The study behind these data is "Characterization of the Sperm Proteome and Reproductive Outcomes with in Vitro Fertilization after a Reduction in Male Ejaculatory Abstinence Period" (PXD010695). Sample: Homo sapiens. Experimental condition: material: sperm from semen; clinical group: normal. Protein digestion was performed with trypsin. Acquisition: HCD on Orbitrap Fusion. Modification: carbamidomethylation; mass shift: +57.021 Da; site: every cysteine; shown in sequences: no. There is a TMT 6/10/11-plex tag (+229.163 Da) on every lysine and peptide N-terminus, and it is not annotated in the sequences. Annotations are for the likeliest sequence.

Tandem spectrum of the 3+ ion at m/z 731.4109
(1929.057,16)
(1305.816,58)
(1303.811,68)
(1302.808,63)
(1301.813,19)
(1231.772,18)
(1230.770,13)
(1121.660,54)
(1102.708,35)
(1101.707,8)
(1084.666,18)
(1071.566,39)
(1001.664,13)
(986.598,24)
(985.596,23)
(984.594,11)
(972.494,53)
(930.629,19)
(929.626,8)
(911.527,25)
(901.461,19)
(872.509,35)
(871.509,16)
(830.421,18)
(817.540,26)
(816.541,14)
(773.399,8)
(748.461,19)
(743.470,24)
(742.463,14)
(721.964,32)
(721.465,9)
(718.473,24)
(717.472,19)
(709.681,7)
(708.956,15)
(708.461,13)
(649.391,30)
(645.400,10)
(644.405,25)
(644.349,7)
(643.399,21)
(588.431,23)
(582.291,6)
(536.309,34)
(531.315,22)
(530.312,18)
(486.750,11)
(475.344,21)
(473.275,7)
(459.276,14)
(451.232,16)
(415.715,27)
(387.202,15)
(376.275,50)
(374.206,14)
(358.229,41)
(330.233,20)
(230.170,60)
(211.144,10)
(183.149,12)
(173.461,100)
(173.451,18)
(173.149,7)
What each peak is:
- 376.28: y1
- 536.31: y2
- 649.39: y3
- 748.46: y4
- 911.53: y5
- 1121.66: y7
- 358.23: b1
- 644.35: b4
- 773.40: b5
- 830.42: b6
- 901.46: b7
- 972.49: b8
- 1071.57: b9
- 330.23: a1
- 374.21: internal PIY
- 473.28: internal VPIY
- 230.17: cleaved tag
Call: QGTQEGAAVPIYVICK
Match confidence: 98%
PTMs: only the fixed ones
Elemental formula: C92[13C]8H164N22[15N]2O28S
Mass error: +1.5 ppm
Explained intensity: 32%
Cleavages seen: 12 of 15
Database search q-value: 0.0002
Protein match: Adenylyltransferase and sulfurtransferase MOCS3 (MOCS3, O95396)
Taxon: Homo sapiens
Residues whose order the peaks leave open: G2-Q4, P10-I11